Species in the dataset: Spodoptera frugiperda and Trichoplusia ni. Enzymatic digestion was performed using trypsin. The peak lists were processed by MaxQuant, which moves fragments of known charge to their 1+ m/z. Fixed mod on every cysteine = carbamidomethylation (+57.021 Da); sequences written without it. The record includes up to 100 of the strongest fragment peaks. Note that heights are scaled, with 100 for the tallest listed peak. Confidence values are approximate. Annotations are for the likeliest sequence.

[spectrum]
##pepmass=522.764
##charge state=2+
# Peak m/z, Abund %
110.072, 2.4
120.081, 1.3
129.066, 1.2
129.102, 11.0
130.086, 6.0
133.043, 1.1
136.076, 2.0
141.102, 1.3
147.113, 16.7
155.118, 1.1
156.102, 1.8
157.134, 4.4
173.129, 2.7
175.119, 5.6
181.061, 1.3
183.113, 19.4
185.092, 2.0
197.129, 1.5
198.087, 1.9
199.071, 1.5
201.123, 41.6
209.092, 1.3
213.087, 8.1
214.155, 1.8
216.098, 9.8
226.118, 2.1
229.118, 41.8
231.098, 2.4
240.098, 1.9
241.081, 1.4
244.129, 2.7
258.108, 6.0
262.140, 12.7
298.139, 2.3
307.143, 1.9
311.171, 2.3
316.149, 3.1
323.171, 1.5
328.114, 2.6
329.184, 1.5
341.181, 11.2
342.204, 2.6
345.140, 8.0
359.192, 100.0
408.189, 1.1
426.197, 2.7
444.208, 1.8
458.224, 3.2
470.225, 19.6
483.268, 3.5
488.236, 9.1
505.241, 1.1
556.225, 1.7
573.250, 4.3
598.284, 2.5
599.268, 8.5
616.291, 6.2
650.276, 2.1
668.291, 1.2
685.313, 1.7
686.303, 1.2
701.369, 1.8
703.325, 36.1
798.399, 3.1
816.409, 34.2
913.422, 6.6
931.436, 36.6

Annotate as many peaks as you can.
mz,ion
147.11,y1 +K
262.14,y2 +D
359.19,y3 +P
488.24,y4 +E
616.29,y5 +Q
703.33,y6 +S
816.41,y7 +L
931.44,y8 +D
229.12,b2 +ID
342.20,b3 +L
129.10,y1-H2O
130.09,y1-NH3
244.13,y2-H2O
341.18,y3-H2O
470.23,y4-H2O
598.28,y5-H2O
599.27,y5-NH3
685.31,y6-H2O
686.30,y6-NH3
798.40,y7-H2O
913.42,y8-H2O
201.12,a2
185.09,internal-PD-CO
198.09,internal-SQ-H2O
213.09,internal-PD
216.10,internal-SQ
240.10,internal-QE-H2O
258.11,internal-QE
298.14,internal-DLS-H2O
311.17,internal-LSQ-H2O
316.15,internal-DLS
329.18,internal-LSQ
345.14,internal-SQE
444.21,internal-DLSQ
458.22,internal-LSQE

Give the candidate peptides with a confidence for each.
IDLSQEPDK - 0.99